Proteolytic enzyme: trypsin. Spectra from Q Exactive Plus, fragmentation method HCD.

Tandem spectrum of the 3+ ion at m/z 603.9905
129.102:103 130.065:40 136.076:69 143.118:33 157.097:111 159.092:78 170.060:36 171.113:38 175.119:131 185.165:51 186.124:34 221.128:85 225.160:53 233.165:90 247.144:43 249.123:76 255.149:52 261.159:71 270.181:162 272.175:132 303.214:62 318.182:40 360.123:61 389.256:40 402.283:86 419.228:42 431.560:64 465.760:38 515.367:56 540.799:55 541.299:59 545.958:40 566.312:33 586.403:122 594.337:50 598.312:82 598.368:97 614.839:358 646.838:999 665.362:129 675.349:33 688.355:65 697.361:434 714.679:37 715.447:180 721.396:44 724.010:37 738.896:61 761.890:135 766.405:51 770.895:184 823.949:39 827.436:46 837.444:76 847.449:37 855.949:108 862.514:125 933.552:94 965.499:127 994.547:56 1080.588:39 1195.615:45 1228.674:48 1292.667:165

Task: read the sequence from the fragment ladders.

The precursor ion at m/z 603.9905 carries charge 3+, so its neutral mass is 1808.950 Da.

y series | from C-terminus | start H2O + H+ (19.018):
y1 175.119: +156.101 = R
y2 303.214: +128.095 = K
y3 402.283: +99.069 = V
y4 515.367: +113.084 = L/I
y5 586.403: +71.036 = A
y6 715.447: +129.044 = E
y7 862.514: +147.067 = F
y8 933.552: +71.038 = A
y9 1080.588: +147.036 = M(+15.99)
y10 1195.615: +115.027 = D
y11 1292.667: +97.052 = P
From the final y ion to the whole peptide (MH+): 517.29 = a gap, not read here

b ions: N-terminus first, starting mass one proton (1.007):
b ion 157.097: +156.090 = perhaps R, or G + V (order unknown)
b ion 270.181: +113.084 = L/I

The complement of y 1292.667 lies 248.12 from b 270.181: perhaps F + T (order unknown)

These steps get as far as [gap 156.090]L[gap 248.12]PDM[Oxidation]AFEALVKR, leaving the gaps open. L is written for L/I.

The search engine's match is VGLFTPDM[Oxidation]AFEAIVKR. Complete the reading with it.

- VG: calculated 156.090, observed 156.090
- FT: calculated 248.116, observed 248.12
Calculated mass 1808.949 Da; observed 1808.950 Da.

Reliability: 99%
Peaks accounted for: y1 (175.119); y2 (303.214); y3 (402.283); y4 (515.367); y5 (586.403); y6 (715.447); y7 (862.514); y8 (933.552); y9 (1080.588); y9^2 (540.799); y10 (1195.615); y10^2 (598.312); y11 (1292.667); y11^2 (646.838); y12^2 (697.361); y13^2 (770.895); y14^2 (827.436); y15^2 (855.949); b2 (157.097); b3 (270.181); y10-CH4SO^2 (566.312); y11-CH4SO (1228.674); y11-CH4SO^2 (614.839); y12-CH4SO^2 (665.362); y12-H2O^2 (688.355); y13-CH4SO^2 (738.896); y13-H2O^2 (761.890); y15-CH4SO^2 (823.949); a2 (129.102); int. GL-CO (143.118); int. GL (171.113); int. FT-CO (221.128); int. LF-CO (233.165); int. FT (249.123); int. LF (261.159); int. GLF (318.182); int. PDM[Oxidation] (360.123); int. GLFT (419.228); y9^2+i (541.299)